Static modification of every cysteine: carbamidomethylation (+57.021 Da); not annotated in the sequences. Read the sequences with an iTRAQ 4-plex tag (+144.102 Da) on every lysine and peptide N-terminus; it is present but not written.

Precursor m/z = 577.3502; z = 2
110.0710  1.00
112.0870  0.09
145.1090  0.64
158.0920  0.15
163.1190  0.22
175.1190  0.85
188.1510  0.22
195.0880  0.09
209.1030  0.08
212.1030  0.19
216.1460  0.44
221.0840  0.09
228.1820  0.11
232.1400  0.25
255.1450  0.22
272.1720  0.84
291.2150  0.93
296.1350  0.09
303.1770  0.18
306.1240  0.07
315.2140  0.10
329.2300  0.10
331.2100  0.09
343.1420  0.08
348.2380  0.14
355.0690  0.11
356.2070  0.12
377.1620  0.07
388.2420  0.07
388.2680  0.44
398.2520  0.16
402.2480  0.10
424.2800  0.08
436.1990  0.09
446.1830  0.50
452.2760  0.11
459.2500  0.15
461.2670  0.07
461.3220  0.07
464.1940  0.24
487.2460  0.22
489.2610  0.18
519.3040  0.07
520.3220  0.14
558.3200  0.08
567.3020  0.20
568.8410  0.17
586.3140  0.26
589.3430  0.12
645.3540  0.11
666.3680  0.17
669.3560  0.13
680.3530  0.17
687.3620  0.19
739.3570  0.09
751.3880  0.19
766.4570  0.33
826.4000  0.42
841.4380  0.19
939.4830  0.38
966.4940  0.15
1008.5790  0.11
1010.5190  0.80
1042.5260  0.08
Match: AVHISNPK
Posterior probability: 98%
Next best: -
Elemental formula: C46[13C]6H88N14[15N]2O13 | Calculated monoisotopic mass: 1152.6859 Da | Backbone bonds with an ion: 6 of 7 | Protein: Phenylalanine--tRNA ligase beta subunit (Farsb, Q9WUA2) | Organism: Mus musculus | Order not fixed by the main ion series: S5-N6
Labelled peaks: 110.07 is Imm-H, 145.11 is tag ion, 188.15 is a(1), 216.15 is b(1), 291.22 is y(1), 315.21 is b(2), 388.27 is y(2), 424.28 is a(3), 452.28 is b(3), 461.27 is y(7)-NH3++, 568.84 is p-NH3++, 589.34 is y(4)

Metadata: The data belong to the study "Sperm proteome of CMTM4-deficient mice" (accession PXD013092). The sample was obtained from Mus musculus. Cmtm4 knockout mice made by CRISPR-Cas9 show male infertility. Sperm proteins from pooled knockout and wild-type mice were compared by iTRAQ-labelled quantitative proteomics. The proteins underwent trypsin digestion. Mass spectrometer used: Q Exactive.